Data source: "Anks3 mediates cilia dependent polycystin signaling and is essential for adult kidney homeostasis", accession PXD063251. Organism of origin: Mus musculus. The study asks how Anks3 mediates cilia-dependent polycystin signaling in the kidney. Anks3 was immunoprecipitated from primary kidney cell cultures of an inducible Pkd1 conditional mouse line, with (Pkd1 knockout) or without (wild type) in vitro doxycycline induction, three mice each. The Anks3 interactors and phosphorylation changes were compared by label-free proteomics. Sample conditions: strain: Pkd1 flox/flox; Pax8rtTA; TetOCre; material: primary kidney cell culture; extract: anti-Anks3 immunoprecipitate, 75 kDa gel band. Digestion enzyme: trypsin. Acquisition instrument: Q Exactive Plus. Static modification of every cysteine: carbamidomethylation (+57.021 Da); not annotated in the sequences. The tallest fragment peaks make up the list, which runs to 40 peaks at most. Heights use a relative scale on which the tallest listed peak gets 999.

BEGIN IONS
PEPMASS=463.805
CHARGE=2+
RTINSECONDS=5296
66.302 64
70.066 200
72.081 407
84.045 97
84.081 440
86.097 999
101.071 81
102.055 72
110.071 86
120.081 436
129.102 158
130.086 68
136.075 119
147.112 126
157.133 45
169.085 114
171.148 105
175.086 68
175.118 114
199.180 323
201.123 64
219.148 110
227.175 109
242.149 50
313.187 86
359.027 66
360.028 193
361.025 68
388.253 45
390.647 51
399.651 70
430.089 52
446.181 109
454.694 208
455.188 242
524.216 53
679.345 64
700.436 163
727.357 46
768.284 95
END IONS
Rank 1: LLALQLQK
Posterior probability: 90%
Next best: none in contention
Chemical formula: C43H79N11O11 | Calculated mass: 925.5961 Da | Bond coverage: 3 of 7 | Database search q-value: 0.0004 | Organism: Mus musculus | Measured neutral mass: 925.595 Da
Peak identities:
m/z 147.112: y1
m/z 388.253: y3
m/z 700.436: y6
m/z 227.175: b2
m/z 129.102: y1-18
m/z 130.086: y1-17
m/z 199.180: a2
m/z 313.187: internal ALQ
m/z 84.045: Q-17 immonium
m/z 84.081: K-17 immonium
m/z 86.097: L/I immonium
m/z 101.071: Q immonium